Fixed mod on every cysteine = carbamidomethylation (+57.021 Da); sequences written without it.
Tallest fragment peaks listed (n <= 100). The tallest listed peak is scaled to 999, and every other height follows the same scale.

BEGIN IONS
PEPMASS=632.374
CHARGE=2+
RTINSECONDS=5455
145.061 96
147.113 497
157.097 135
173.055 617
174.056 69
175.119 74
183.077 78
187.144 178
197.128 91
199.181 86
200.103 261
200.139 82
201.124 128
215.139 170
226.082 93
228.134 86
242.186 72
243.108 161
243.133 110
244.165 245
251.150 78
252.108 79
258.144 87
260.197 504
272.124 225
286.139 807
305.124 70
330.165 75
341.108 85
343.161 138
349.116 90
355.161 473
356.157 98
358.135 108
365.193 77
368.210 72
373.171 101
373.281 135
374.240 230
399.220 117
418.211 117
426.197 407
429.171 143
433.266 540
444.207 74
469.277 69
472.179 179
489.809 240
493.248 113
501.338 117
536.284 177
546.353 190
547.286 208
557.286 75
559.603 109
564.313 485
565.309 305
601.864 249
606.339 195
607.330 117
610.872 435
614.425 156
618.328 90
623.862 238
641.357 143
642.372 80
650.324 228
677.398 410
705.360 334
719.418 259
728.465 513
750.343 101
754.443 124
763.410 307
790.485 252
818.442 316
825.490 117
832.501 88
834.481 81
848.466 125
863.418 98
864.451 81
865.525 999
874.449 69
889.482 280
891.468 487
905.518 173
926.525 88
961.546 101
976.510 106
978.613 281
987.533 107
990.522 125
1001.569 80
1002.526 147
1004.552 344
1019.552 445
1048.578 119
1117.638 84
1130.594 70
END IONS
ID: (carb)-ELLHNIQLLK (0.99)
Modifications: carbamylation on the N-terminus; Cleavages seen: 9 of 9; From protein: Progesterone-induced-blocking factor 1 (PIBF1, Q8WXW3); Residues: 55-64; Taxon: Homo sapiens; Order not fixed by the main ion series: none
Matched peaks: 145.061 (a1) | 147.113 (y1) | 173.055 (b1) | 200.139 (internal-NI-CO) | 228.134 (internal-NI) | 242.186 (y2-H2O) | 251.150 (internal-LH) | 252.108 (internal-HN) | 258.144 (a2) | 260.197 (y2) | 286.139 (b2) | 365.193 (internal-LHN) | 373.281 (y3) | 399.220 (b3) | 433.266 (y7(2+)) | 469.277 (internal-NIQL) | 489.809 (y8(2+)) | 493.248 (internal-HNIQ) | 501.338 (y4) | 536.284 (b4) | 546.353 (y9(2+)) | 614.425 (y5) | 623.862 (parent-NH3(2+)) | 650.324 (b5) | 728.465 (y6) | 763.410 (b6) | 865.525 (y7) | 874.449 (b7-NH3) | 891.468 (b7) | 978.613 (y8) | 987.533 (b8-NH3) | 1004.552 (b8) | 1117.638 (b9)

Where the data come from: The material is from Homo sapiens. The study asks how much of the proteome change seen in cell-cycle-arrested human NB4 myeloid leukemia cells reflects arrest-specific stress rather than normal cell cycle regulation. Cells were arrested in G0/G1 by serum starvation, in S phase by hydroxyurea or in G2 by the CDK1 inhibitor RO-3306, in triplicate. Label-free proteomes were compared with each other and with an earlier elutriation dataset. Experimental condition: strain: NB4; material: cells; medium: RPMI-1640; method: label-free nanoLC-MS/MS, Q Exactive, Top10 HCD. Enzymatic digestion was performed using trypsin. Fragmentation used: HCD.